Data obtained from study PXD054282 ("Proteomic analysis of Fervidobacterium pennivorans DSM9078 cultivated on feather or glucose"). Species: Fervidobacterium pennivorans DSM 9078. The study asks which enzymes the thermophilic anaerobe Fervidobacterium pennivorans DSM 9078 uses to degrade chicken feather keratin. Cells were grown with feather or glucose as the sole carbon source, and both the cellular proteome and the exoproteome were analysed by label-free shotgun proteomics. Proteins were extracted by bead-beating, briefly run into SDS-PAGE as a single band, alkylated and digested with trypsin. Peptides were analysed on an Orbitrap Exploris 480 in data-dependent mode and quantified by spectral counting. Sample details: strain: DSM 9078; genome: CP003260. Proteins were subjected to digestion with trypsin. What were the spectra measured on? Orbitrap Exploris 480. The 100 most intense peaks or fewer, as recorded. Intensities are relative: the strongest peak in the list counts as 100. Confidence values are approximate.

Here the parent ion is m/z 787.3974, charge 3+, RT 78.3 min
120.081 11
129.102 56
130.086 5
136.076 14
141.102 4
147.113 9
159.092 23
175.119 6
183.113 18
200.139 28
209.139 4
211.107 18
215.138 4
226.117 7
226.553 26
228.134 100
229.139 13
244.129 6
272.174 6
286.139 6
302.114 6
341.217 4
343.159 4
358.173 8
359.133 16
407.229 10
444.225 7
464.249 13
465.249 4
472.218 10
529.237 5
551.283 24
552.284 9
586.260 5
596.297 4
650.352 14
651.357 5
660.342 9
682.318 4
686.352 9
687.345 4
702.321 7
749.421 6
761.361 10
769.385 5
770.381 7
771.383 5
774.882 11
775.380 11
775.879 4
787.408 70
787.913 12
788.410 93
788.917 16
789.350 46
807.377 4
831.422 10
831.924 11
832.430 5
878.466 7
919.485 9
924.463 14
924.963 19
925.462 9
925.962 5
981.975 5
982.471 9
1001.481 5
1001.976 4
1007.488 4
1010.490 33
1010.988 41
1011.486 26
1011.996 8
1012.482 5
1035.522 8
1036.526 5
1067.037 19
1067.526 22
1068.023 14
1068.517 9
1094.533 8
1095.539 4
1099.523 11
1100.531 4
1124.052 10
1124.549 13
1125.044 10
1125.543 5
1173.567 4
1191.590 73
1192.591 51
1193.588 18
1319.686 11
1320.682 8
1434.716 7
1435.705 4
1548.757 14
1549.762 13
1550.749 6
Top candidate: INIGDWINDKPSEQ[Deamidated]VVSGPYK
How sure: secure, 98%
PTMs: deamidation on Q14; Chemical formula: C106H162N26O35; Explained intensity: 65%; Backbone bonds with an ion: 18 of 20; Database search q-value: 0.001; Source protein: ABC-type dipeptide transport system, periplasmic component (Ferpe_0409, H9UAK6); Precursor neutral mass: 2359.170 Da; Order taken from the database: S12-E13, P19-Y20
Ion assignments: 129.102 y1-H2O, 130.086 y1-NH3, 136.076 immonium Y, 147.113 y1, 159.092 immonium W, 200.139 a2, 211.107 b2-NH3, 228.134 b2, 229.139 b2+i, 244.129 internal DK, 286.139 internal IGD, 302.114 internal DW, 341.217 b3, 343.159 internal IND, 358.173 internal NDK, 359.133 internal GDW, 407.229 y3, 464.249 y4, 465.249 y4+i, 472.218 internal IGDW, 551.283 y5, 552.284 y5+i, 596.297 y11^2, 650.352 y6, 651.357 y6+i, 660.342 y12^2, 682.318 b6-NH3, 749.421 y7, 774.882 y14^2, 775.380 y14^2+i, 775.879 y14^2+2i, 831.422 y15^2, 831.924 y15^2+i, 832.430 y15^2+2i, 878.466 y8, 924.463 y16^2, 924.963 y16^2+i, 925.462 y16^2+2i, 925.962 y16^2+3i, 981.975 y17^2, 982.471 y17^2+i, 1001.481 y18-H2O^2, 1001.976 y18-H2O^2+i, 1010.490 y18^2, 1010.988 y18^2+i, 1011.486 y18^2+2i, 1011.996 y18^2+3i, 1067.037 y19^2, 1094.533 y10, 1095.539 y10+i, 1124.052 y20^2, 1124.549 y20^2+i, 1125.044 y20^2+2i, 1125.543 y20^2+3i, 1173.567 y11-H2O, 1191.590 y11, 1192.591 y11+i, 1193.588 y11+2i, 1319.686 y12, 1320.682 y12+i, 1434.716 y13, 1548.757 y14, 1549.762 y14+i